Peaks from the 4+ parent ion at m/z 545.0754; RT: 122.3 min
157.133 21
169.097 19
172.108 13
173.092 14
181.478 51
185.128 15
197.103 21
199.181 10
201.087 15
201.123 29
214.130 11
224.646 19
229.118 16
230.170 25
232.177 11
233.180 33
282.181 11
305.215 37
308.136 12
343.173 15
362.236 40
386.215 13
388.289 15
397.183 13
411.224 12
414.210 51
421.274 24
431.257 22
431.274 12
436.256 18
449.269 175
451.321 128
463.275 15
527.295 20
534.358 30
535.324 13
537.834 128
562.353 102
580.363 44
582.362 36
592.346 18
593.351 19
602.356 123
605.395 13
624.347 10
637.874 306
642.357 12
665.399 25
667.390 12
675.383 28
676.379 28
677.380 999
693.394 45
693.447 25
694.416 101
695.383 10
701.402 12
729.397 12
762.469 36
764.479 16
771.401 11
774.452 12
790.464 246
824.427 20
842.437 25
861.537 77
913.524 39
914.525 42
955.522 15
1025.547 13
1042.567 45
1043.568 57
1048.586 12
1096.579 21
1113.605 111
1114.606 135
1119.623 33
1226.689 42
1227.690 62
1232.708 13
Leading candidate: [+304.2071]-GSIDILAEGRPALEK[+304.2071], 0.99
Modifications: a TMTpro tag on the N-terminus and a TMTpro tag on K15; Formula: C84[13C]14H167N21[15N]4O29; Share of listed intensity explained: 70%; Bonds covered: 13 of 14; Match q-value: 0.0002; From protein: Phosphoribosylformylglycinamidine synthase (Pfas, Q5SUR0); Species: Mus musculus; Observed mass: 2176.272 Da
Matched peaks: 677.380: b4, 637.874: y9²⁺, 790.464: b5, 449.269: b2, 451.321: y1, 537.834: y7²⁺, 602.356: y8²⁺, 562.353: b3, 694.416: y10²⁺, 861.537: y5, 414.210: int(AEGR), 580.363: y2, 362.236: b1, 305.215: intact tag, 762.469: a5, 534.358: a3, 201.123: int(SI), 693.447: y3, 421.274: a2, 431.257: b2-H2O, 157.133: int(LA-CO), 169.097: int(PA), 593.351: y8-H2O²⁺, 229.118: int(ID), 764.479: y4, 343.173: int(EGR), 201.087: int(AE), 463.275: y10³⁺, 185.128: int(LA), 173.092: int(AE-CO), 411.224: int(PALE), 431.274: y5²⁺, 214.130: int(GR), 282.181: int(PAL)

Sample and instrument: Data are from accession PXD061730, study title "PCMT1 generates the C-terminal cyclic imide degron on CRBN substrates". The study's record names Homo sapiens and Mus musculus. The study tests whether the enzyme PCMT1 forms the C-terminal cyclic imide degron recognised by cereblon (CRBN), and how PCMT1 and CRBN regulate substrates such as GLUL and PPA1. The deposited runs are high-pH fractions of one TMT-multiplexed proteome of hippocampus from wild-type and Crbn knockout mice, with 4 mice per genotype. Urea lysis, reduction and alkylation, methanol-chloroform precipitation, Lys-C/trypsin digestion, TMTpro 16-plex labelling, high-pH reverse-phase fractionation into 20 pooled fractions, LC-MS/MS on an Orbitrap Eclipse. Experimental condition: run type: fraction series; material: hippocampus; tmt channels: wild type and Crbn knockout mice (4 each); fraction: 10. Enzyme used for proteolysis: trypsin. How were the spectra acquired? On Orbitrap Eclipse, using HCD.